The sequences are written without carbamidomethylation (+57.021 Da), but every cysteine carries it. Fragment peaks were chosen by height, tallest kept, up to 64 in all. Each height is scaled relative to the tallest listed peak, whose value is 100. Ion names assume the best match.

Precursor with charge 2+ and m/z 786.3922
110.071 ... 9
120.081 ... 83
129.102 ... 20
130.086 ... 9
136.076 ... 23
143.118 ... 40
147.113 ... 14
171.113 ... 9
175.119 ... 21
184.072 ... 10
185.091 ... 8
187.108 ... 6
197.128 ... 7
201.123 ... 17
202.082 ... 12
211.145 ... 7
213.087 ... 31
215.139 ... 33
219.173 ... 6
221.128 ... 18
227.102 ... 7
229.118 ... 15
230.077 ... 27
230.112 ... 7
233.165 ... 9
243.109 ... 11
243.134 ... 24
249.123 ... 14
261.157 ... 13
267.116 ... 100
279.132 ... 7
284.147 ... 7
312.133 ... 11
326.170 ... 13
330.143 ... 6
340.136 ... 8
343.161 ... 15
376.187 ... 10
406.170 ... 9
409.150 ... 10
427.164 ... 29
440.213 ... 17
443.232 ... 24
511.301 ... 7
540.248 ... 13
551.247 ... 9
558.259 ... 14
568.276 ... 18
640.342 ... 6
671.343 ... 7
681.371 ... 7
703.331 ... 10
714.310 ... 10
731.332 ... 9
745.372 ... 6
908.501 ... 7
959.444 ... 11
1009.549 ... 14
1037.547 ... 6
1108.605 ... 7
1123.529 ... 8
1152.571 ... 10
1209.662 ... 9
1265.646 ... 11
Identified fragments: y1 175.12, y5 745.37, b2 243.13, y5-CH4SO 681.37, y7-CH4SO 908.50, y8-CH4SO 1037.55, y9-CH4SO 1152.57, y10-CH4SO 1265.65, a2 215.14, immonium F 120.08, immonium Y 136.08
Best hit: LELDENLLM(ox)YFR
Est. probability: 0.90
Formula: C71H110N16O22S
Explained intensity: 24%
Cleavages seen: 3 of 11
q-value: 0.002
Measured neutral mass: 1570.770 Da
Order not fixed by the main ion series: L1-E2, L3-L7, L8-F11

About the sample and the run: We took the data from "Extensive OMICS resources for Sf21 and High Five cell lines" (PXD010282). The study's record names Spodoptera frugiperda and Trichoplusia ni. Sample details: strain: Sf21; material: cells; extract: tryptic peptides, high pH reversed-phase prefractionated; method: MaxQuant Andromeda peak list, HCD FTMS. Digestion: trypsin. The peak lists were processed by MaxQuant, which moves fragments of known charge to their 1+ m/z.